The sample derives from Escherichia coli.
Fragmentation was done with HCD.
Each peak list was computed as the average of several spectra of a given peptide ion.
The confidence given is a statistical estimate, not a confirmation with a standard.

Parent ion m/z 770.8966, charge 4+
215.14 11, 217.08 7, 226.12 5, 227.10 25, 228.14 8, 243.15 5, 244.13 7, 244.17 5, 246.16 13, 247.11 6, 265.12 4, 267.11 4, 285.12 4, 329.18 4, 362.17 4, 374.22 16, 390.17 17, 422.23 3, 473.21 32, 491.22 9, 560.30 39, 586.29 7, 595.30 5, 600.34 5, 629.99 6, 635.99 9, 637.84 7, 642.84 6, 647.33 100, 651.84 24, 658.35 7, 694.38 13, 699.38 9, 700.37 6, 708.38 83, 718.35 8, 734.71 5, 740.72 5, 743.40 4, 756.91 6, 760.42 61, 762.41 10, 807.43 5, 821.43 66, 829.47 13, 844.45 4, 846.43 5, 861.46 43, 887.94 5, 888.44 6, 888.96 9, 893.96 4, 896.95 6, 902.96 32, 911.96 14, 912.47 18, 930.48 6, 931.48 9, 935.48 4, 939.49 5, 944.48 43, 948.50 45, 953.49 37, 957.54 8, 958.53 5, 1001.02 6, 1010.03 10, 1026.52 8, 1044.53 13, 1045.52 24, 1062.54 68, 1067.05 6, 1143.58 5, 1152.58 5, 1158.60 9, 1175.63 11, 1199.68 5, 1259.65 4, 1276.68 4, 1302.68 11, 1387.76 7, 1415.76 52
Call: SENKTTGDRLSIIPEYTLNSTLSWQAR
Estimated probability: 99%
Mods: none
Elemental formula: C133H214N38O46
Protein match: Ferrienterobactin receptor (fepA, P05825)
Position in protein: 612-638
Protein's organism: Escherichia coli
Residues whose order the peaks leave open: S1-E2, N3-T6, D8-S11, A26-R27
Peak annotations:
246.16: y2 +AR
374.22: y3 +Q
560.30: y4 +W
647.33: y5 +S
760.42: y6 +L
861.46: y7 +T
948.50: y8 +S
1062.54: y9 +N
1175.63: y10 +L
1276.68: y11 +T
807.43: y21^3
217.08: b2 +SE
718.35: b7
595.30: b11^2
1302.68: b12 +I
651.84: b12^2
1415.76: b13 +I
708.38: b13^2
756.91: b14^2 +P
821.43: b15^2 +E
902.96: b16^2 +Y
953.49: b17^2 +T
635.99: b17^3
1010.03: b18^2 +L
1067.05: b19^2 +N
740.72: b20^3 +S
422.23: y7-18^2
930.48: y8-18
1044.53: y9-18
1045.52: y9-17
1158.60: y10-17
1259.65: y11-17
586.29: b11-18^2
642.84: b12-18^2
699.38: b13-18^2
893.96: b16-18^2
944.48: b17-18^2
1001.02: b18-18^2
1152.58: b21-17^2
1387.76: a13
215.14: int. TL
227.10: int. PE
228.14: int. LN
243.15: int. NK
247.11: int. YT-18
265.12: int. YT
329.18: int. TLN
390.17: int. PEY
491.22: int. PEYT